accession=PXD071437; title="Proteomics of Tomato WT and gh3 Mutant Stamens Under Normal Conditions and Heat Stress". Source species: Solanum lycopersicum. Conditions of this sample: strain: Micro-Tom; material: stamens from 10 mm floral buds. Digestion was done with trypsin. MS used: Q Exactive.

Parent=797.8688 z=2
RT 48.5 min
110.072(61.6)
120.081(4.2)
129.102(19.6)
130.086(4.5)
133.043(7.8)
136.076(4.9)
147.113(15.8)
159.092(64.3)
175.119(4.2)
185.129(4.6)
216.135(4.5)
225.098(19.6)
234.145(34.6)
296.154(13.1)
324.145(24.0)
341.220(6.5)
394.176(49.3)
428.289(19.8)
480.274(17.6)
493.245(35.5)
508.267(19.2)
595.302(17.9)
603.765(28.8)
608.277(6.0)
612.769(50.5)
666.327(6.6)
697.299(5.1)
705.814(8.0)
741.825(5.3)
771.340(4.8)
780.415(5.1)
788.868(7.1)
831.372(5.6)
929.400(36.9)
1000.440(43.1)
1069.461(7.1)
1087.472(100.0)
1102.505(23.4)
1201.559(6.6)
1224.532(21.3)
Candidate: LAWHSAGTYDVC(+57.02)SK - 99%
Modified residues: carbamidomethylation on C12 | Chemical formula: C70H103N19O22S | Error: -1.0 ppm | Explained intensity: 92% | Bonds covered: 11 of 13 | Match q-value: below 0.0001
What each peak is: y10 at 1087.472, immonium W at 159.092, immonium H at 110.072, y11²⁺ at 612.769, y3 at 394.176, y9 at 1000.440, y8 at 929.400, y4 at 493.245, y2 at 234.145, y11-H2O²⁺ at 603.765, WH internal at 324.145, b10 at 1102.505, y11 at 1224.532, HS internal at 225.098, y1-H2O at 129.102, b4 at 508.267, b5 at 595.302, a4 at 480.274, y1 at 147.113, y12²⁺ at 705.814, immonium C(cam) at 133.043, y10-H2O at 1069.461, parent-H2O²⁺ at 788.868, b11 at 1201.559, b6 at 666.327, y5 at 608.277, y12-NH3²⁺ at 697.299, immonium Y at 136.076, y6 at 771.340, b2 at 185.129, y2-H2O at 216.135, y1-NH3 at 130.086